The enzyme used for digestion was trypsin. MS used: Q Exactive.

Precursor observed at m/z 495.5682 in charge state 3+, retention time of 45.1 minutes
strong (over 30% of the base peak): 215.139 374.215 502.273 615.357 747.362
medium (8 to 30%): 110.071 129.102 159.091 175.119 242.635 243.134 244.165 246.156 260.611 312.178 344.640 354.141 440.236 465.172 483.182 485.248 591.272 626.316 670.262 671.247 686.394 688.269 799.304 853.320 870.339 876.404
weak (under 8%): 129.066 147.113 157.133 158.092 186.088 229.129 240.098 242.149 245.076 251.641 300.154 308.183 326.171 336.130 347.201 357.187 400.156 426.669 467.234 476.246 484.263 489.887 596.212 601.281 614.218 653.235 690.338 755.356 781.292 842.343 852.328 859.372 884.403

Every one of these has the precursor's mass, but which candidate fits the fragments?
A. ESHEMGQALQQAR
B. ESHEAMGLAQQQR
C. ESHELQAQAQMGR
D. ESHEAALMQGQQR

Option A, ESHEMGQALQQAR. Matched fragment ions of the b and y series: 16 for A, 3 for B, 4 for C and 4 for D.

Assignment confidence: 0.99
Interpreted peaks: 110.07 = immonium H, 158.09 = y1-NH3, 175.12 = y1, 186.09 = int(GQ), 229.13 = y2-NH3, 242.15 = int(LQ), 246.16 = y2, 251.64 = y4++, 308.18 = y5++, 336.13 = b6++, 354.14 = b3, 357.19 = y3-NH3, 374.22 = y3, 400.16 = b7++, 426.67 = b8-H2O++, 465.17 = b4-H2O, 483.18 = b4, 484.26 = y4-H2O, 485.25 = y4-NH3, 502.27 = y4, 596.21 = b5-H2O, 614.22 = b5, 615.36 = y5, 653.24 = b6-H2O, 671.25 = b6, 686.39 = y6, 781.29 = b7-H2O, 799.30 = b7, 842.34 = a8, 852.33 = b8-H2O, 853.32 = b8-NH3, 870.34 = b8
Likely also present: KEDEVEEWQHR, 3+, precursor 495.56. Ions: 312.18 = y2, 440.24 = y3, 601.28 = b5, 626.32 = y4, 755.36 = y5, 859.37 = b7, 884.40 = y6